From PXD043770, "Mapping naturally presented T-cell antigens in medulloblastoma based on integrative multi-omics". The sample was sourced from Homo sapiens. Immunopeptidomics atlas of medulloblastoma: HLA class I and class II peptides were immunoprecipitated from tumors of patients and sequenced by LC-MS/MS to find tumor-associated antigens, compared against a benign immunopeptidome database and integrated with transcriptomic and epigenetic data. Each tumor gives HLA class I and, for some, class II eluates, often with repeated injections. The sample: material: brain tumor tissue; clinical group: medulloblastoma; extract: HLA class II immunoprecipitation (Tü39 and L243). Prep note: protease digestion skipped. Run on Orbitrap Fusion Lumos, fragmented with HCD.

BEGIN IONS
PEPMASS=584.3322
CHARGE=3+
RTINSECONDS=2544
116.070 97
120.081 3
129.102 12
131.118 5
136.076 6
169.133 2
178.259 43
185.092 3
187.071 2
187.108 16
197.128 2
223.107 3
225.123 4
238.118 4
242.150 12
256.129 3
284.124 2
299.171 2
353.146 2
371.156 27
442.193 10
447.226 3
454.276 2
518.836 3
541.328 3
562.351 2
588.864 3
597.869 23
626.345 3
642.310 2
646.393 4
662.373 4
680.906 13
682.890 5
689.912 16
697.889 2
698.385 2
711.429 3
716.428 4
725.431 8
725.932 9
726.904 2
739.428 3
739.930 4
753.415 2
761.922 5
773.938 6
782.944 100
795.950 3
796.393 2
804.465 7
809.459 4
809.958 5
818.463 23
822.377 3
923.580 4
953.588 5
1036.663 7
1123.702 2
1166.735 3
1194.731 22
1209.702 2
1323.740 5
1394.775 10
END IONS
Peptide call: LQGGAKRVIISAPSADAP
Confidence: almost certain
PTMs: none | Calculated mass: 1749.9737 Da | Backbone bonds with an ion: 12 of 17 | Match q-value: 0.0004 | From protein: Glyceraldehyde-3-phosphate dehydrogenase (GAPDH, P04406) | Species: Homo sapiens | Order not fixed by the main ion series: L1-Q2, G4-R7, V8-I9
Fragment assignments:
116.07: y1
187.11: y2
242.15: b2
299.17: b3
711.43: b7
923.58: b9
1036.66: b10
518.84: b10(2+)
1123.70: b11
562.35: b11(2+)
1194.73: b12
597.87: b12(2+)
646.39: b13(2+)
689.91: b14(2+)
725.43: b15(2+)
782.94: b16(2+)
818.46: b17(2+)
284.12: y3-18
442.19: y5-18
225.12: b2-17
588.86: b12-18(2+)
680.91: b14-18(2+)
716.43: b15-18(2+)
773.94: b16-18(2+)
809.46: b17-18(2+)
1166.74: a12
185.09: internal-PS
187.07: internal-AD
238.12: internal-SAP-18
256.13: internal-SAP
371.16: internal-PSAD
725.93: b15(2+) M+1
809.96: b17-18(2+) M+1